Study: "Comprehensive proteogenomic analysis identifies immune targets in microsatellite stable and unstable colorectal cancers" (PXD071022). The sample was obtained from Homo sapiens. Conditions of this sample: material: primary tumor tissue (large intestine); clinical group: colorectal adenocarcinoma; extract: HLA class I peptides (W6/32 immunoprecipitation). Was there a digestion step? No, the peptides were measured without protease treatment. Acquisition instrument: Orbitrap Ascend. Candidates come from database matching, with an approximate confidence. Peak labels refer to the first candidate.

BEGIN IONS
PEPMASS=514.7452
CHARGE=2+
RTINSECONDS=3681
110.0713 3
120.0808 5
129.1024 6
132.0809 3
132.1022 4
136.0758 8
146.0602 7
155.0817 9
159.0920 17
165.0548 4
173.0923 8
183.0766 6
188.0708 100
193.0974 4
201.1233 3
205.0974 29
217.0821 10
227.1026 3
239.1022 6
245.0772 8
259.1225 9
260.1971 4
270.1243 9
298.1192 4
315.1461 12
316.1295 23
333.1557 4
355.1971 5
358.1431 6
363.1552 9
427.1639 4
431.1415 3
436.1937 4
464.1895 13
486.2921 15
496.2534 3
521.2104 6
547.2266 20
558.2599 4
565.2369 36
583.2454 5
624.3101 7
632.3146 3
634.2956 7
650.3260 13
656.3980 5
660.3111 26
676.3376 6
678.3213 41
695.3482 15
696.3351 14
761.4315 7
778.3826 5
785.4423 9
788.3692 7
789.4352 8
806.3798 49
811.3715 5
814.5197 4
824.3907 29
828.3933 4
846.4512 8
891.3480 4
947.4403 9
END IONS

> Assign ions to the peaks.
* 205.0974 = y1 +W
* 333.1557 = y2 +Q
* 828.3933 = y7
* 583.2454 = b6
* 696.3351 = b7 +L
* 824.3907 = b8 +Q
* 315.1461 = y2-H2O
* 316.1295 = y2-NH3
* 811.3715 = y7-NH3
* 183.0766 = b2-H2O
* 464.1895 = b5-H2O
* 565.2369 = b6-H2O
* 678.3213 = b7-H2O
* 806.3798 = b8-H2O
* 173.0923 = a2
* 110.0713 = H immonium
* 159.0920 = W immonium

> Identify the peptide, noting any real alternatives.
EAGSHTLQW (very strong)
Likely co-fragmented peptide: DEEGLPEKL, 2+, precursor 515.26. Ions: y1 132.1022, b2 245.0772, y2 260.1971, b4 431.1415, y4 486.2921, y6 656.3980, y7 785.4423